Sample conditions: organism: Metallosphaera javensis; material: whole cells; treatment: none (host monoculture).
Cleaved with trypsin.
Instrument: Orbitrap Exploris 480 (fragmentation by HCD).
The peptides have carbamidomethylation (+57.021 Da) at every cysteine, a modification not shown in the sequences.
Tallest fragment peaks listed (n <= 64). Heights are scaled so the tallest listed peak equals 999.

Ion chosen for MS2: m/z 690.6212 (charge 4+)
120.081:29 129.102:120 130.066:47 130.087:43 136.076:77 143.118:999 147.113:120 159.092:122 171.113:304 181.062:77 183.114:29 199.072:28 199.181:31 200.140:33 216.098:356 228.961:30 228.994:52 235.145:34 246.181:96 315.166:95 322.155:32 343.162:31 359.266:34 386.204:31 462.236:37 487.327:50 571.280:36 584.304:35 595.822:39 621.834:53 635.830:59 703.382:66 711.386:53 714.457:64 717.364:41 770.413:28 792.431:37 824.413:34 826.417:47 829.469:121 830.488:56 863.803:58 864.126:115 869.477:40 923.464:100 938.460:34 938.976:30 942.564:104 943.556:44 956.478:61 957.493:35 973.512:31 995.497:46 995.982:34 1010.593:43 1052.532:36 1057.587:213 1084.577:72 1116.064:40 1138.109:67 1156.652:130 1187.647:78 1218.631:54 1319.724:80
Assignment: AVSQVAELRGDKWYVDLDNIQIVK
Certainty: 0.99
Alternatives: -
Molecular formula: C124H199N33O38
Monoisotopic mass: 2758.4654 Da
Precursor error: -3.5 ppm
Explained intensity: 63%
Cleavages seen: 12 of 23
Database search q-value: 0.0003
Peak annotations:
120.081 29 n/a
129.102 120 y1-H2O
130.066 47 n/a
130.087 43 y1-NH3
136.076 77 imm. Y
143.118 999 a2
147.113 120 y1
159.092 122 imm. W
171.113 304 b2
181.062 77 n/a
183.114 29 n/a
199.072 28 n/a
199.181 31 n/a
200.140 33 n/a
216.098 356 int. SQ
228.961 30 n/a
228.994 52 n/a
235.145 34 n/a
246.181 96 y2
315.166 95 int. VSQ
322.155 32 n/a
343.162 31 int. LDN
359.266 34 y3
386.204 31 b4
462.236 37 n/a
487.327 50 y4
571.280 36 n/a
584.304 35 n/a
595.822 39 n/a
621.834 53 n/a
635.830 59 n/a
703.382 66 n/a
711.386 53 n/a
714.457 64 y6
717.364 41 n/a
770.413 28 n/a
792.431 37 n/a
824.413 34 n/a
826.417 47 n/a
829.469 121 n/a
830.488 56 n/a
863.803 58 y22+++
864.126 115 n/a
869.477 40 n/a
923.464 100 n/a
938.460 34 n/a
938.976 30 n/a
942.564 104 y8
943.556 44 n/a
956.478 61 n/a
957.493 35 b17-NH3++
973.512 31 n/a
995.497 46 n/a
995.982 34 n/a
1010.593 43 n/a
1052.532 36 n/a
1057.587 213 y9
1084.577 72 n/a
1116.064 40 n/a
1138.109 67 y19++
1156.652 130 y10
1187.647 78 y20++
1218.631 54 n/a
1319.724 80 y11